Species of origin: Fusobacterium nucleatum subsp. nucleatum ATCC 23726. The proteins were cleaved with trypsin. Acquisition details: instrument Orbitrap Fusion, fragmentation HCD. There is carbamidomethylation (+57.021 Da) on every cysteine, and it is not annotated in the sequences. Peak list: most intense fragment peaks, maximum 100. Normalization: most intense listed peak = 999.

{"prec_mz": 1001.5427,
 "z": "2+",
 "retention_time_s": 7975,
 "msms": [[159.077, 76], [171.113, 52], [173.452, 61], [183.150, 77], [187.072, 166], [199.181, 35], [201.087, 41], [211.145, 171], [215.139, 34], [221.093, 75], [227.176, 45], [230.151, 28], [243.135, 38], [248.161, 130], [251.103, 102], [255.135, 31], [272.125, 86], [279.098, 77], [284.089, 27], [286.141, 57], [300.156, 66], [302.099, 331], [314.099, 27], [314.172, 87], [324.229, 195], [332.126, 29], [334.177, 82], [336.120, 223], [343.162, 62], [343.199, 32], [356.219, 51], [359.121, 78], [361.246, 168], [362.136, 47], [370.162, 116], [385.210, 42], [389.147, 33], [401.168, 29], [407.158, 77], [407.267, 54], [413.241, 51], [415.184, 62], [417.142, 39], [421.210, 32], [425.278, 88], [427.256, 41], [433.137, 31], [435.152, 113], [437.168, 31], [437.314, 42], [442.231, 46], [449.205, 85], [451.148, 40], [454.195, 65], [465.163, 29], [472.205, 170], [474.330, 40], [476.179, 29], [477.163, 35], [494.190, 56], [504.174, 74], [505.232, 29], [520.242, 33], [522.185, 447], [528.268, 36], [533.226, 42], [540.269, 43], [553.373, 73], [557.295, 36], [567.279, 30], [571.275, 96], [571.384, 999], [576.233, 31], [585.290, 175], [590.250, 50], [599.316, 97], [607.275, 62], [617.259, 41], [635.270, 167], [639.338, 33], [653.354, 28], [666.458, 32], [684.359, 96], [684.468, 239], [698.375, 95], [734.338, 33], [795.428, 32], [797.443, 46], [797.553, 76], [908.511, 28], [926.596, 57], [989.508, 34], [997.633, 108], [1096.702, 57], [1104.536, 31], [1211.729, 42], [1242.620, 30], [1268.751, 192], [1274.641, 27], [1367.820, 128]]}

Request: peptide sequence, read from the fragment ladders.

With m/z 1001.5427 and charge 2+, the precursor has a neutral mass of 2001.071 Da.

y ions, from the C-terminus, starting at water plus a proton (19.018):
y2 248.161: +229.143 = a mass that would fit K + T
y3 361.246: +113.085 = L/I
y4 474.330: +113.084 = L/I
y5 571.384: +97.054 = P
y6 684.468: +113.084 = L/I
y7 797.553: +113.085 = L/I
y8 926.596: +129.043 = E
y9 997.633: +71.037 = A
y10 1096.702: +99.069 = V
y11 1211.729: +115.027 = D
y12 1268.751: +57.022 = G
y13 1367.820: +99.069 = V
Intact peptide (MH+) less the final y ion: 634.26 = an unassigned stretch

b fragments, read from the N-terminus, starting with one proton (1.007):
b ion 187.072: +186.065 = a mass that would fit W, or A + D, or E + G
b ion 302.099: +115.027 = D
b ion 465.163: +163.064 = Y
b ion 522.185: +57.022 = G
b ion 635.270: +113.085 = L/I
b ion 734.338: +99.068 = V

From these steps alone: [gap 186.065]DYGLVGDVAELLPLL[gap 229.143]. L stands for leucine or isoleucine, which have the same mass.

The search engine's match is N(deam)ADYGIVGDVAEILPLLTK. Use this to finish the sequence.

- N(deam)A: calculated 186.064, observed 186.065
- TK: calculated 229.143, observed 229.143
Peptide mass: 2001.067 Da (calculated).

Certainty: 0.99
Fragment matches:
y(5) 571.384
b(5) 522.185
b(3) 302.099
y(6) 684.468
DYG internal 336.120
ILP internal 324.229
y(12) 1268.751
LP internal 211.145
y(3) 361.246
b(6) 635.270
b(2) 187.072
y(2) 248.161
y(13) 1367.820
y(9) 997.633
DY-CO internal 251.103
PLLT internal 425.278
AEI internal 314.172
VGD internal 272.125
DYGI internal 449.205
YGI internal 334.177
ADYG internal 407.158
DY internal 279.098
LP-CO internal 183.150
y(7) 797.553
a(2) 159.077
YG internal 221.093
b(5)-H2O 504.174
y(5)-H2O 553.373
VAE internal 300.156
a(6) 607.275
DVAE internal 415.184
GDVA internal 343.162
y(8) 926.596
DVA internal 286.141
y(10) 1096.702
a(5) 494.190
GI internal 171.113
VAEI internal 413.241
EIL internal 356.219
IL internal 227.176
y(11) 1211.729
IVGD internal 385.210
ILPL internal 437.314
AEIL internal 427.256
AE internal 201.087
b(6)-H2O 617.259
y(4) 474.330
EI internal 243.135
IL-CO internal 199.181
LT internal 215.139
b(7) 734.338
y(6)-H2O 666.458
a(4) 437.168
b(4) 465.163
y(2)-H2O 230.151
y(17)++ 908.511
b(3)-H2O 284.089